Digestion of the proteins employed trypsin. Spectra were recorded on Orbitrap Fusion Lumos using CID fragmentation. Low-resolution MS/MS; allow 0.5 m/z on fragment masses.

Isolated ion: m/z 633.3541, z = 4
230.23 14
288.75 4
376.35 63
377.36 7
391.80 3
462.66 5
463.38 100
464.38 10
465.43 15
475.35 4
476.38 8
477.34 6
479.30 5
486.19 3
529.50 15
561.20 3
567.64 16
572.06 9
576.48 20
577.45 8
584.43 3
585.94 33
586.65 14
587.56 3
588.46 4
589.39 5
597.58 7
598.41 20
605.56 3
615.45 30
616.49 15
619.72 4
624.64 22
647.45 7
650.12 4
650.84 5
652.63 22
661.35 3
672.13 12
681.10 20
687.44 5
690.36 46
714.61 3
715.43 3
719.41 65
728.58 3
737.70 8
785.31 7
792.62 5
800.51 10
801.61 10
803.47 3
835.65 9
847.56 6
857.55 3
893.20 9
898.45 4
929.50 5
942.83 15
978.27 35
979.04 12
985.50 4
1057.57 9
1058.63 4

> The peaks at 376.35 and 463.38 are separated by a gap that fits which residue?
The two peaks differ by 87.03; this matches serine (S), residue mass 87.03.

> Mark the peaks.
* 288.75 = y3++
* 376.35 = y1
* 377.36 = y1 13C
* 463.38 = y2
* 464.38 = y2 13C
* 465.43 = b6++
* 529.50 = b7++
* 576.48 = y3
* 577.45 = y3 13C
* 585.94 = b8++
* 647.45 = y4
* 672.13 = y10-H2O++
* 681.10 = y10++
* 687.44 = b4
* 737.70 = y11++
* 800.51 = b5
* 835.65 = b12++
* 893.20 = b13++
* 929.50 = b6
* 942.83 = b14++
* 978.27 = b15++
* 1057.57 = b7
* 1058.63 = b7 13C

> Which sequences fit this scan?
[TMT6plex]-LQDTLEQIEEQLDVALSK[TMT6plex]
Confidence: near certain, 99%

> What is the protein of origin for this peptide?
Syndetin (VPS50, Q96JG6), residues 226 to 243.